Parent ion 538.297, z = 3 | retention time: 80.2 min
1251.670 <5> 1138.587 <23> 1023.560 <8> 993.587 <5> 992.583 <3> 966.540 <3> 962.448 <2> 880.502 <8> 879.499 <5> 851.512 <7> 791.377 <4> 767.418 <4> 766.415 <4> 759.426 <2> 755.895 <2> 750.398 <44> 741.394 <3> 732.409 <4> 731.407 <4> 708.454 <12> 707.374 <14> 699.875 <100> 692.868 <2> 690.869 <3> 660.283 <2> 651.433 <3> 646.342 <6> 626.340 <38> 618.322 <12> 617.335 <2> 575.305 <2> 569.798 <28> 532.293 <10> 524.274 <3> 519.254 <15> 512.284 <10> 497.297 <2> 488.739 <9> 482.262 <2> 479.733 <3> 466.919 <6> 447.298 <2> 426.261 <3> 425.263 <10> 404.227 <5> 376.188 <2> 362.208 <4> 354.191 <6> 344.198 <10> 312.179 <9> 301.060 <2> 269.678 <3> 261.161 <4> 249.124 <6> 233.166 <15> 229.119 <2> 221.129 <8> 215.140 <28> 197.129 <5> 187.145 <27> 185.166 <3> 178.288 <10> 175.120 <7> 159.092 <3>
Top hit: ITFIDGDE[Methyl]GILLHR (confidence 90%)
Share of listed intensity explained: 73%; Cleavages seen: 13 of 13; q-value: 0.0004; Species: Escherichia coli; Measured neutral mass: 1611.869 Da
Marked peaks:
699.875  y12^2
750.398  y13^2
626.340  y11^2
215.140  b2
569.798  y10^2
187.145  a2
1138.587  y10
708.454  y6
344.198  b3-H2O
512.284  y9^2
532.293  prec-H2O^3
425.263  y3
312.179  y2
1023.560  y9
221.129  int(TF-CO)
175.120  y1
851.512  y7
249.124  int(TF)
466.919  y12^3
197.129  b2-H2O
1251.670  y11
362.208  b3
261.161  y4-NH3^2
426.261  y7^2
741.394  y13-H2O^2
966.540  y8
651.433  y5
690.869  y12-H2O^2
269.678  y4^2
376.188  int(FID)
962.448  b9
229.119  int(ID)
617.335  y11-H2O^2

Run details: Organism(s): Escherichia coli. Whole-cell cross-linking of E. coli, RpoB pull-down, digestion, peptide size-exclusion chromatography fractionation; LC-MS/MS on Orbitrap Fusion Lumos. Enzyme: trypsin. Mass spectrometer: Orbitrap Fusion Lumos. Fragmentation method: HCD.